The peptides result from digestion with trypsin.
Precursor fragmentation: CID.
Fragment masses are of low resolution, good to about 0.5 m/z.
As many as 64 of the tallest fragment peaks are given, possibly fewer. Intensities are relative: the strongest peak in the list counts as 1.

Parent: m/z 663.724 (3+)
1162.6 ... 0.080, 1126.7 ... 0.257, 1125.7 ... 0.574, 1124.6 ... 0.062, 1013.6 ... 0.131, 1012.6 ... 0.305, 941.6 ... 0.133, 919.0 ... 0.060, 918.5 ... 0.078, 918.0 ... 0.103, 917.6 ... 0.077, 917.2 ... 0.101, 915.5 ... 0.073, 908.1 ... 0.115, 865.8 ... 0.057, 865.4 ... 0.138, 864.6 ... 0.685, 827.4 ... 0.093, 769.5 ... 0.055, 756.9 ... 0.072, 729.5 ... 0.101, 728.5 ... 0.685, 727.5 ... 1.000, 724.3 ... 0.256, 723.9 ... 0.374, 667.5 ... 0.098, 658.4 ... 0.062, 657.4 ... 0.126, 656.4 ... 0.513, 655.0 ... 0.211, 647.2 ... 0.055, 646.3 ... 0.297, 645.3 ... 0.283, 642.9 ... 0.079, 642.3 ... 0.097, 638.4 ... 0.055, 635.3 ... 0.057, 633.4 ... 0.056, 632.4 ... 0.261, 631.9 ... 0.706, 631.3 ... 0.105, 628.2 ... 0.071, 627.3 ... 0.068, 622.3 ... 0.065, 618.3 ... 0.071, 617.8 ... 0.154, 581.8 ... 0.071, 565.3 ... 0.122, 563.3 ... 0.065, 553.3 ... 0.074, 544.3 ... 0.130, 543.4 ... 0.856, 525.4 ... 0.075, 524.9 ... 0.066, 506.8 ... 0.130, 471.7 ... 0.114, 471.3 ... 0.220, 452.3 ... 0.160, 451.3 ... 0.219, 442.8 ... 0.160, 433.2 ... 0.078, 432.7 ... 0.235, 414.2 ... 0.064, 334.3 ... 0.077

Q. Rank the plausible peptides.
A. (+304.21)-FLYVGGALHALPTGLR
Probability: 99%

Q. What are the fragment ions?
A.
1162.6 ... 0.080 y12, 1126.7 ... 0.257 b8 13C, 1125.7 ... 0.574 b8, 1124.6 ... 0.062 ?, 1013.6 ... 0.131 b7 13C, 1012.6 ... 0.305 b7, 941.6 ... 0.133 b6, 919.0 ... 0.060 ?, 918.5 ... 0.078 ?, 918.0 ... 0.103 ?, 917.6 ... 0.077 ?, 917.2 ... 0.101 ?, 915.5 ... 0.073 ?, 908.1 ... 0.115 b15++, 865.8 ... 0.057 ?, 865.4 ... 0.138 y8 13C, 864.6 ... 0.685 y8, 827.4 ... 0.093 b4, 769.5 ... 0.055 y15++, 756.9 ... 0.072 ?, 729.5 ... 0.101 ?, 728.5 ... 0.685 ?, 727.5 ... 1.000 y7, 724.3 ... 0.256 ?, 723.9 ... 0.374 b11++, 667.5 ... 0.098 b10++, 658.4 ... 0.062 ?, 657.4 ... 0.126 y6 13C, 656.4 ... 0.513 y6, 655.0 ... 0.211 ?, 647.2 ... 0.055 ?, 646.3 ... 0.297 ?, 645.3 ... 0.283 ?, 642.9 ... 0.079 ?, 642.3 ... 0.097 ?, 638.4 ... 0.055 y6-H2O, 635.3 ... 0.057 ?, 633.4 ... 0.056 ?, 632.4 ... 0.261 ?, 631.9 ... 0.706 ?, 631.3 ... 0.105 y13++, 628.2 ... 0.071 ?, 627.3 ... 0.068 ?, 622.3 ... 0.065 ?, 618.3 ... 0.071 ?, 617.8 ... 0.154 ?, 581.8 ... 0.071 y12++, 565.3 ... 0.122 b2, 563.3 ... 0.065 b8++, 553.3 ... 0.074 y11++, 544.3 ... 0.130 y5 13C, 543.4 ... 0.856 y5, 525.4 ... 0.075 ?, 524.9 ... 0.066 y10++, 506.8 ... 0.130 ?, 471.7 ... 0.114 ?, 471.3 ... 0.220 b6++, 452.3 ... 0.160 ?, 451.3 ... 0.219 ?, 442.8 ... 0.160 b5++, 433.2 ... 0.078 ?, 432.7 ... 0.235 y8++, 414.2 ... 0.064 ?, 334.3 ... 0.077 ?

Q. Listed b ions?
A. b2, b4, b5, b6, b7, b8, b10, b11 and b15.

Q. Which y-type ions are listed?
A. y5, y6, y7, y8, y10, y11, y12, y13 and y15.

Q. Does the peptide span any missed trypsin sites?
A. Count: 0.

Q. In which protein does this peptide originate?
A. Protoporphyrinogen oxidase (PPOX, P50336), residues 98 to 113.